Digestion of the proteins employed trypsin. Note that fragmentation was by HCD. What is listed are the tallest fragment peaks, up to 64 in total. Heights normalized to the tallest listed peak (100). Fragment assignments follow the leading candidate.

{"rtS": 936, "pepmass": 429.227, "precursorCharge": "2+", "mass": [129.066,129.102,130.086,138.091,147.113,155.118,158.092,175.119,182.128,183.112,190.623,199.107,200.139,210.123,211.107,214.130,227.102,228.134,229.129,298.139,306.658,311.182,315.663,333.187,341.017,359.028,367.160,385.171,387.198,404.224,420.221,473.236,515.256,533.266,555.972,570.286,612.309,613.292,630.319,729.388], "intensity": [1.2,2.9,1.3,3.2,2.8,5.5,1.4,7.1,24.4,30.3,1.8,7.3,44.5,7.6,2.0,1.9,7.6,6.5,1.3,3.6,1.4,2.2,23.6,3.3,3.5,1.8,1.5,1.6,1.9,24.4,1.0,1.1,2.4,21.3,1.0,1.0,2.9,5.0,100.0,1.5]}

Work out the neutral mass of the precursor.
856.439 Da, which is the difference m/z − 1.00728 multiplied by 2.

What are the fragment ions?
- y1 +R, 175.119
- y3 +SA, 333.187
- y4 +A, 404.224
- y5 +E, 533.266
- y6 +P, 630.319
- y6(2+), 315.663
- y7 +V, 729.388
- b2 +QV, 228.134
- y1-NH3, 158.092
- y2-NH3, 229.129
- y4-NH3, 387.198
- y5-H2O, 515.256
- y6-NH3, 613.292
- y6-H2O(2+), 306.658
- b2-H2O, 210.123
- b2-NH3, 211.107
- a2, 200.139
- prec-H2O(2+), 420.221
- int. PE-CO, 199.107
- int. PE, 227.102
- int. PEA, 298.139
- int. PEAS, 385.171

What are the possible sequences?
QVPEASAR (very high, 99%)

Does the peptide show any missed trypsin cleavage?
None were missed.

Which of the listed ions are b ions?
b2.

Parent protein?
Septin-1 (SEPTIN1, Q8WYJ6), residues 60 to 67.